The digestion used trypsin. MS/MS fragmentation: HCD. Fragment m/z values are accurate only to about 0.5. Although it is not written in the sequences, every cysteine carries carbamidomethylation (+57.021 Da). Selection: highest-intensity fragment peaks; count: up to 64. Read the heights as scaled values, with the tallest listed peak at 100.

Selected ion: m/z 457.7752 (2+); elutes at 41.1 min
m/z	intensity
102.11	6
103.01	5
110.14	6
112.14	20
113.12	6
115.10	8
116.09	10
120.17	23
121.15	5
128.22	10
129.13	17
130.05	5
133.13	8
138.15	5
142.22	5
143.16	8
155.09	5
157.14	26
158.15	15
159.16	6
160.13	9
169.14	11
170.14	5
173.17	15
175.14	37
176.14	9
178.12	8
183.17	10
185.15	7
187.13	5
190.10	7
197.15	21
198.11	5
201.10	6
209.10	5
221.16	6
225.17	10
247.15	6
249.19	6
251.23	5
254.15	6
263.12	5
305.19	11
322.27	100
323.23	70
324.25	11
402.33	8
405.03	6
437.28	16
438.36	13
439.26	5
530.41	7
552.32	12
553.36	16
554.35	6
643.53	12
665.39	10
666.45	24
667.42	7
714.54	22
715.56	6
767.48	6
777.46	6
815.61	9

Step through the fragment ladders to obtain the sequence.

Precursor neutral mass is 913.536 Da (m/z 457.7752, charge state 2+).

For the y series, read from the C-terminus and start from water plus a proton (19.018):
y1 175.14: +156.12 = R
y3 402.33: +227.19 = possibly A + R, or K/Q + V, or L/I + N (order not shown)
y4 530.41: +128.08 = K/Q
y5 643.53: +113.12 = L/I
y6 714.54: +71.01 = A
y7 815.61: +101.07 = T
Last y ion to MH+: 98.93 = V

Together the steps give VTAL(K/Q){227.19}R, with each open stretch written as its mass. Mass does not tell L from I, so L stands for either.

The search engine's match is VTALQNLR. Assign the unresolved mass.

NL weighs 227.127, for the gap of 227.19.
The peptide's calculated mass is 913.535 Da.

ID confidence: 99%
Identified fragments: 322.27 (y(5)^2) | 175.14 (y(1)) | 157.14 (y(1)-H2O) | 714.54 (y(6)) | 173.17 (a(2)) | 643.53 (y(5)) | 183.17 (b(2)-H2O) | 815.61 (y(7)) | 402.33 (y(3)) | 530.41 (y(4)) | 254.15 (b(3)-H2O) | 201.10 (b(2)) | 715.56 (y(6) isotope)